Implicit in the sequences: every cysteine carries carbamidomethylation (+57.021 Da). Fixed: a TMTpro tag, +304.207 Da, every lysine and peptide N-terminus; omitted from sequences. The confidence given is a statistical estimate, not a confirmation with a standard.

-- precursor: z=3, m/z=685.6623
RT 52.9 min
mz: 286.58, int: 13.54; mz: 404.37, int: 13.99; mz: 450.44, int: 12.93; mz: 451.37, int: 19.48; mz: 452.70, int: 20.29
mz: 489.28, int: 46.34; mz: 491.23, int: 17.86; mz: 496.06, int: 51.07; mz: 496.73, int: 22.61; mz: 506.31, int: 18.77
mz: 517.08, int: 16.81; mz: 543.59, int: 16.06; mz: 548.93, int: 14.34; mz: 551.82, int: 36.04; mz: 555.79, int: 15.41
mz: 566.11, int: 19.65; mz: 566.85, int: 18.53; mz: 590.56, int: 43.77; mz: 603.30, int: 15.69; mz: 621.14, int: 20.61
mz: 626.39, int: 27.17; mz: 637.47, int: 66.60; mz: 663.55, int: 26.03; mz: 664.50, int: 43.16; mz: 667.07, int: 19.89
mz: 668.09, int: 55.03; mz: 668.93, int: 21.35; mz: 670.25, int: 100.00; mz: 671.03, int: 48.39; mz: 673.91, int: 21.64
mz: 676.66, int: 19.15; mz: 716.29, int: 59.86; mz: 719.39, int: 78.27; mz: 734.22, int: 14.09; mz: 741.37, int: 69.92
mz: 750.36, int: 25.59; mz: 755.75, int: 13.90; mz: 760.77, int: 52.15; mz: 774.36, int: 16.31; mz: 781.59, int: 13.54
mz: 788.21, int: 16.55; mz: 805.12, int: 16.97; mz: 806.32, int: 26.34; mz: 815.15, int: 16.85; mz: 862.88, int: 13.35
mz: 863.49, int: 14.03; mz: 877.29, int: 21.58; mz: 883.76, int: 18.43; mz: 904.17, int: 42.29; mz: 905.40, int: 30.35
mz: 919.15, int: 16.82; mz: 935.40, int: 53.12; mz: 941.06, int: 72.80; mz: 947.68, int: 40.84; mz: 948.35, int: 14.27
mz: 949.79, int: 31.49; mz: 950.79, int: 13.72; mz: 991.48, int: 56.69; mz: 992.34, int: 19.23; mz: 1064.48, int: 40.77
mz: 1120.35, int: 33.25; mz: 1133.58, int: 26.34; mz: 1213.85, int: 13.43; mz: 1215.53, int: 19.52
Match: VSVESEESYS[+27.9949]HWQR, 90%
Error: -0.7 ppm | Backbone bonds with an ion: 13 of 13 | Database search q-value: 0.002 | Species: Mus musculus | Neutral mass: 2053.965 Da | Order taken from the database: none
Peak labels:
mz: 286.58, int: 13.54 ?; mz: 404.37, int: 13.99 b1; mz: 450.44, int: 12.93 ?; mz: 451.37, int: 19.48 ?; mz: 452.70, int: 20.29 y6²⁺
mz: 489.28, int: 46.34 y3; mz: 491.23, int: 17.86 b2; mz: 496.06, int: 51.07 y7²⁺; mz: 496.73, int: 22.61 ?; mz: 506.31, int: 18.77 ?
mz: 517.08, int: 16.81 ?; mz: 543.59, int: 16.06 ?; mz: 548.93, int: 14.34 ?; mz: 551.82, int: 36.04 ?; mz: 555.79, int: 15.41 ?
mz: 566.11, int: 19.65 ?; mz: 566.85, int: 18.53 ?; mz: 590.56, int: 43.77 b3; mz: 603.30, int: 15.69 ?; mz: 621.14, int: 20.61 ?
mz: 626.39, int: 27.17 y4; mz: 637.47, int: 66.60 ?; mz: 663.55, int: 26.03 ?; mz: 664.50, int: 43.16 ?; mz: 667.07, int: 19.89 ?
mz: 668.09, int: 55.03 ?; mz: 668.93, int: 21.35 ?; mz: 670.25, int: 100.00 ?; mz: 671.03, int: 48.39 ?; mz: 673.91, int: 21.64 ?
mz: 676.66, int: 19.15 ?; mz: 716.29, int: 59.86 ?; mz: 719.39, int: 78.27 b4; mz: 734.22, int: 14.09 ?; mz: 741.37, int: 69.92 y5
mz: 750.36, int: 25.59 ?; mz: 755.75, int: 13.90 ?; mz: 760.77, int: 52.15 ?; mz: 774.36, int: 16.31 ?; mz: 781.59, int: 13.54 ?
mz: 788.21, int: 16.55 ?; mz: 805.12, int: 16.97 ?; mz: 806.32, int: 26.34 b5; mz: 815.15, int: 16.85 ?; mz: 862.88, int: 13.35 ?
mz: 863.49, int: 14.03 ?; mz: 877.29, int: 21.58 b12²⁺; mz: 883.76, int: 18.43 ?; mz: 904.17, int: 42.29 y6; mz: 905.40, int: 30.35 ?
mz: 919.15, int: 16.82 ?; mz: 935.40, int: 53.12 b6; mz: 941.06, int: 72.80 b13²⁺; mz: 947.68, int: 40.84 ?; mz: 948.35, int: 14.27 ?
mz: 949.79, int: 31.49 ?; mz: 950.79, int: 13.72 ?; mz: 991.48, int: 56.69 y7; mz: 992.34, int: 19.23 y7 13C; mz: 1064.48, int: 40.77 b7
mz: 1120.35, int: 33.25 y8; mz: 1133.58, int: 26.34 b8-H2O; mz: 1213.85, int: 13.43 ?; mz: 1215.53, int: 19.52 ?

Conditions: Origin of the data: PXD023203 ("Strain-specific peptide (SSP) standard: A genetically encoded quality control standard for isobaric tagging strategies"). The sample derives from Mus musculus. Proteolysis was carried out with trypsin. These are CID spectra acquired on Orbitrap Eclipse. Fragment tolerance: 0.5 m/z.